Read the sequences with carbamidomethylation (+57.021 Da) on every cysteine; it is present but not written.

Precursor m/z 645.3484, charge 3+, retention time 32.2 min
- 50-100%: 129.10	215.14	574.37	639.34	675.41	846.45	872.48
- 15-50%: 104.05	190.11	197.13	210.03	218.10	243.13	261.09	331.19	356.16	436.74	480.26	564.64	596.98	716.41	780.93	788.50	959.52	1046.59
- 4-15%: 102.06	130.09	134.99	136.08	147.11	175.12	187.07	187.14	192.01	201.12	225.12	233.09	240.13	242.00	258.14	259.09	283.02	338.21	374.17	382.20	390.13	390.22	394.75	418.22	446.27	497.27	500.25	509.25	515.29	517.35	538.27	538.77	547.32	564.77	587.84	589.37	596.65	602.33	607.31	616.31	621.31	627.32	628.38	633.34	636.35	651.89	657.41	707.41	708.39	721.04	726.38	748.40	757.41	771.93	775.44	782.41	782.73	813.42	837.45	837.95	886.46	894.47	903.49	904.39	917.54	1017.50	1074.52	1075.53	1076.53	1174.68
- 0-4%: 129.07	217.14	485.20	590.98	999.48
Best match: ELMEEKKEEITGTLRK - 99%
Mods: none
Formula: C82H144N22O29S
Share of listed intensity explained: 62%
Protein match: Talin-1 (TLN1, Q9Y490)
Location: 132-147
Measured neutral mass: 1933.023 Da
Residues the ladder does not order: T13-R15
Peak assignments: 102.06 = a1 | 104.05 = M immonium | 129.10 = y1-H2O | 130.09 = y1-NH3 | 147.11 = y1 | 215.14 = a2 | 225.12 = b2-H2O | 233.09 = int ME-CO | 240.13 = int EK-H2O | 243.13 = b2 | 258.14 = int EK | 259.09 = int EE | 261.09 = int ME | 338.21 = y6++ | 356.16 = b3-H2O | 374.17 = b3 | 390.13 = int MEE | 394.75 = y7++ | 485.20 = b4-H2O | 500.25 = b8-H2O++ | 509.25 = b8++ | 515.29 = y9-NH3++ | 517.35 = y4 | 564.64 = y14+++ | 564.77 = b9-H2O++ | 574.37 = y5 | 587.84 = y10++ | 602.33 = y15+++ | 621.31 = b10-H2O++ | 639.34 = precursor-H2O+++ | 651.89 = y11++ | 657.41 = y6-H2O | 675.41 = y6 | 707.41 = y12-H2O++ | 716.41 = y12++ | 771.93 = y13-H2O++ | 780.93 = y13++ | 788.50 = y7 | 837.45 = y14-H2O++ | 837.95 = y14-NH3++ | 846.45 = y14++ | 894.47 = b15++ | 917.54 = y8 | 999.48 = b8-H2O | 1017.50 = b8 | 1046.59 = y9 | 1174.68 = y10

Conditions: The sample originates from Homo sapiens. Recorded for this sample: run type: fraction series; material: ureter tissue; clinical group: healthy; extract: whole tissue protein extract, OFFGel isoelectric focusing prefractionation, tryptic digest; method: Q Exactive, 120 min reversed-phase gradient, DDA; fraction: OFFGel fraction 10. The proteins were cleaved with trypsin. Fragmentation was carried out by HCD.